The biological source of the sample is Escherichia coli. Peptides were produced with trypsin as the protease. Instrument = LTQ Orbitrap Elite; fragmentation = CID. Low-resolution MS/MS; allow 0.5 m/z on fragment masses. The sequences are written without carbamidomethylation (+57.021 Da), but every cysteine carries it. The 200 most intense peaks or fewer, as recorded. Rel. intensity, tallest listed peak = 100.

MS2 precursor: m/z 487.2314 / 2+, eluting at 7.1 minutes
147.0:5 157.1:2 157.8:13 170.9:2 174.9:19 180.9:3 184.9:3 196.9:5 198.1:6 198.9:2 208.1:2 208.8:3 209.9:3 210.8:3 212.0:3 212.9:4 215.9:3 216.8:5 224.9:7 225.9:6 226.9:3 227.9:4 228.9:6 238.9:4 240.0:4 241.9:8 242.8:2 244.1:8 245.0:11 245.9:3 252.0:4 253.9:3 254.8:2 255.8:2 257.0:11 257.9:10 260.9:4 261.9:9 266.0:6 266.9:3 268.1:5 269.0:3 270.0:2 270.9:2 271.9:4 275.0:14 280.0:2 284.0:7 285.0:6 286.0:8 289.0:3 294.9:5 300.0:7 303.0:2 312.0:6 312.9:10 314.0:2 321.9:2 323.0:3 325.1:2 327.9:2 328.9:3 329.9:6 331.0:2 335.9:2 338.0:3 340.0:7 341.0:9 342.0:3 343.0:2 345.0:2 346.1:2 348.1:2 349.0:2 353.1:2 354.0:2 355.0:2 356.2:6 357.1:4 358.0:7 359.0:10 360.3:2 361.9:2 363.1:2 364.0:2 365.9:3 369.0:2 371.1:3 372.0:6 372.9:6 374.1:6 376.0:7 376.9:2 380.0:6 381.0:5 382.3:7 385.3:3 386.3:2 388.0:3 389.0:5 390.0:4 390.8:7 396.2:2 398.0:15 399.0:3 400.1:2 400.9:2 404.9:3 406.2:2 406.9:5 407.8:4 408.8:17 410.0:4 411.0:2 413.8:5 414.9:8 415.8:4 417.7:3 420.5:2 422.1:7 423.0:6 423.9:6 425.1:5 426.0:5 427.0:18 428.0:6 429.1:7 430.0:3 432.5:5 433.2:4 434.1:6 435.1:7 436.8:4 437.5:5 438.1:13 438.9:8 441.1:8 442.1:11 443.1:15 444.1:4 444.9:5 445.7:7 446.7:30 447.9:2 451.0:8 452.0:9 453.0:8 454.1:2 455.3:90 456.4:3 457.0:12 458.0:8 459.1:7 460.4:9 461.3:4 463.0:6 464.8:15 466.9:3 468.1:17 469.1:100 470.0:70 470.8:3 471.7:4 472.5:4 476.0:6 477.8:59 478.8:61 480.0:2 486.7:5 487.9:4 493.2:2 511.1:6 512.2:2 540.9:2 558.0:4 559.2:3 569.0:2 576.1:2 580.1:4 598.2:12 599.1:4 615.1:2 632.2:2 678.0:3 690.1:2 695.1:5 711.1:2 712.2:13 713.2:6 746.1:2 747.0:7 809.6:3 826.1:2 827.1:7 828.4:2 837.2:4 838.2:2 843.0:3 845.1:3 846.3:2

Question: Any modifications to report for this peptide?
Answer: Yes. Present: oxidation on M1.

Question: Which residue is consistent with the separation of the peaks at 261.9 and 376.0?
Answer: The separation is 114.1, consistent with asparagine (N) at residue mass 114.0.

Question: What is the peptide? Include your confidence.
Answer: M[Oxidation]NNSINHK
Match confidence: high

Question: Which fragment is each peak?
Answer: 147.0 y1, 284.0 y2, 398.0 y3, 598.2 y5, 712.2 y6, 261.9 b2, 376.0 b3, 463.0 b4, 245.0 b2-NH3, 359.0 b3-NH3, 477.8 prec-H2O(2+), 376.9 b3 isotope, 399.0 y3 isotope, 599.1 y5 isotope, 713.2 y6 isotope

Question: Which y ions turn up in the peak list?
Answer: y1, y2, y3, y5 and y6.

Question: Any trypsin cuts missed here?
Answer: It has none.